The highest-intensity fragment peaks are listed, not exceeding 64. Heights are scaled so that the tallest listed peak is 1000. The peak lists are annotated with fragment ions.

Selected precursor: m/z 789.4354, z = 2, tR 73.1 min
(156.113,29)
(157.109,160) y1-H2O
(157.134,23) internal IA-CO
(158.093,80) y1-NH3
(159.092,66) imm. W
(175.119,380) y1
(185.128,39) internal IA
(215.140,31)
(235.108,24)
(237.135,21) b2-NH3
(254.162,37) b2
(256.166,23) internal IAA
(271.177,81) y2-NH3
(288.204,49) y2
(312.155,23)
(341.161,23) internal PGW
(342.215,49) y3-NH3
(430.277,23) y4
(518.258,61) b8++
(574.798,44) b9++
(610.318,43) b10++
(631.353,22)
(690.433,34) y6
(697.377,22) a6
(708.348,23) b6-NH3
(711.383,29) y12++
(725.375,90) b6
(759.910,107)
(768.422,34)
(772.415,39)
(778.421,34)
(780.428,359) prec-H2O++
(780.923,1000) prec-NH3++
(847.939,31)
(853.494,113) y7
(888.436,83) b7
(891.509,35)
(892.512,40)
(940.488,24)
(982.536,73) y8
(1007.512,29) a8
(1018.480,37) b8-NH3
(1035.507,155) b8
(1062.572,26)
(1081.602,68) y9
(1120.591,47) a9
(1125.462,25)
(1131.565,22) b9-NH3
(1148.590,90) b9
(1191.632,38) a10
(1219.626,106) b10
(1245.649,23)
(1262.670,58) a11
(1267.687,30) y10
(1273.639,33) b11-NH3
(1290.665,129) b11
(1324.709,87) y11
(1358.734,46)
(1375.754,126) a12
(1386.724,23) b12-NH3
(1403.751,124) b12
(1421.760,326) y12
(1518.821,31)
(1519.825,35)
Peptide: RPGWVEYFIAALR - 0.99
Modified residues: none
Error: +3.0 ppm
Neutral mass: 1576.856 Da
Residues the ladder does not order: none

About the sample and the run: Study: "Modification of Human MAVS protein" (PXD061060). Sample source (organism): Homo sapiens. Conditions of this sample: strain: HEK293; material: immunoprecipitated MAVS protein gel band; genotype: MAVS overexpression (plasmid transfection); time: 24 h after transfection; extract: MAVS immunoprecipitation, in-gel trypsin digest. The protease used was trypsin. Spectra from Orbitrap Exploris 480, fragmentation method HCD.